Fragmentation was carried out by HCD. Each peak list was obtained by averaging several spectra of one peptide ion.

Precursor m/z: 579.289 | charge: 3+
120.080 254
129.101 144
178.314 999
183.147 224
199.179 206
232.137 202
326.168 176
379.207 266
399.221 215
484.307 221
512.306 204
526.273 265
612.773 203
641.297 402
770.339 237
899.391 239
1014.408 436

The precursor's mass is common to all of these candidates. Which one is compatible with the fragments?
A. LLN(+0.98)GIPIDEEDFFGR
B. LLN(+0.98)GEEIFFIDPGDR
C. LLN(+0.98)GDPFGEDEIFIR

Choose A, LLN(+0.98)GIPIDEEDFFGR. Ion types: b and y; matched: 10 for A, 1 for B and 1 for C.

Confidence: 99%
Peak assignments: y2 at 232.137; y3 at 379.207; y4 at 526.273; y5 at 641.297; y6 at 770.339; y7 at 899.391; y8 at 1014.408; y10^2 at 612.773; b4 at 399.221; b5 at 512.306; a2 at 199.179; a5 at 484.307; internal-PID at 326.168; Imm-F at 120.080